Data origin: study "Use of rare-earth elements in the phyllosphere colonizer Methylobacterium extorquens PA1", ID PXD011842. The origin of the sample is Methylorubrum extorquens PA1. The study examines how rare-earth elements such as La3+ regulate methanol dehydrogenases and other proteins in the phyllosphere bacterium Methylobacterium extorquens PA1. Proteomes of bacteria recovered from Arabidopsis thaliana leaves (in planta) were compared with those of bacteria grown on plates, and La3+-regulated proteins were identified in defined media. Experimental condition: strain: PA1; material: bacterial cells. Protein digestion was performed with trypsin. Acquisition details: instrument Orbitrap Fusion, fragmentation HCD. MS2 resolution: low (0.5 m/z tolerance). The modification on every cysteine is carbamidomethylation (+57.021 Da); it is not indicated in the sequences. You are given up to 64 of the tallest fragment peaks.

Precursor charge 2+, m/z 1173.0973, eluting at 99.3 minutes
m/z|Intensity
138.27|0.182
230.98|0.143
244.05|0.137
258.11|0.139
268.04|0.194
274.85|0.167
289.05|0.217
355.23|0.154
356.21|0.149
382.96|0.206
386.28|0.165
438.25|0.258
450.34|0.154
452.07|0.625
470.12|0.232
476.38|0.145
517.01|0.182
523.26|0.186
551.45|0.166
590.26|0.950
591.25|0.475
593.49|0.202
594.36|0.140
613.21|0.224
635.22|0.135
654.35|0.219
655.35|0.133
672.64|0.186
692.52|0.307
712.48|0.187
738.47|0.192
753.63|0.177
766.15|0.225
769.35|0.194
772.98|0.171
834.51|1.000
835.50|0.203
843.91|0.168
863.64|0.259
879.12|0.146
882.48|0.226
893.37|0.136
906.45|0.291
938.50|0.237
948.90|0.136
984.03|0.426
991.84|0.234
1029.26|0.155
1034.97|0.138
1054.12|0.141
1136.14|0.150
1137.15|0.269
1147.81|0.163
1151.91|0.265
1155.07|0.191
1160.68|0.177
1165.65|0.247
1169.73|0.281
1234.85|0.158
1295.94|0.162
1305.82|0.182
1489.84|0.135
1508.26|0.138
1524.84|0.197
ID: DATLSIAAIGEQVGLSQTPCWK [60%]
Peak labels: 470.12 -> b5-H2O, 590.26 -> y4, 591.25 -> y4 M+1, 654.35 -> b7-H2O, 906.45 -> y7, 1489.84 -> y13